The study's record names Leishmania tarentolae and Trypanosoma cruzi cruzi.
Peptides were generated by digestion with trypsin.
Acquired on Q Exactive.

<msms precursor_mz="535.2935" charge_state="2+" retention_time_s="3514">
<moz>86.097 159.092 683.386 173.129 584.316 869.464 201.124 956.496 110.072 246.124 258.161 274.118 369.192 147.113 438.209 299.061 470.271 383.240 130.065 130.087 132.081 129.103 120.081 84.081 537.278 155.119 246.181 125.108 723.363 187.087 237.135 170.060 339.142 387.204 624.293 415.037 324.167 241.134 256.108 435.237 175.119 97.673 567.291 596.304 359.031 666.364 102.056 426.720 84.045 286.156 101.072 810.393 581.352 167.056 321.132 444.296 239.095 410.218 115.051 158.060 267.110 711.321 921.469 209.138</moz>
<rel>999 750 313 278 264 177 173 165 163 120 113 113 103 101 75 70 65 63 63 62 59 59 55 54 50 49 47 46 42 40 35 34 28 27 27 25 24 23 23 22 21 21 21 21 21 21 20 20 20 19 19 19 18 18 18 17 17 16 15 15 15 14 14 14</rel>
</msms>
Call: LSWVNSHVK
Match probability: 0.99
Alternatives: none
PTMs: none
Chemical formula: C49H76N14O13
Theoretical neutral mass: 1068.5716 Da
Organism: Leishmania tarentolae
Neutral mass: 1068.572 Da
Peak annotations: 86.097 [L/I immonium]; 159.092 [W immonium]; 683.386 [y6]; 173.129 [a2]; 584.316 [y5]; 869.464 [y7]; 201.124 [b2]; 956.496 [y8]; 110.072 [H immonium]; 246.124 [internal-SW-28]; 258.161 [internal-WV-28]; 274.118 [internal-SW]; 369.192 [b3-18]; 147.113 [y1]; 438.209 [internal-VNSH]; 470.271 [y4]; 383.240 [y3]; 130.087 [y1-17]; 129.103 [y1-18]; 84.081 [K-17 immonium]; 246.181 [y2]; 237.135 [internal-HV]; 339.142 [internal-NSH]; 387.204 [b3]; 324.167 [internal-SHV]; 256.108 [internal-SW-18]; 435.237 [y7(2+)]; 567.291 [y5-17]; 666.364 [y6-17]; 426.720 [y7-17(2+)]; 286.156 [internal-WV]; 321.132 [internal-NSH-18]; 209.138 [internal-HV-28]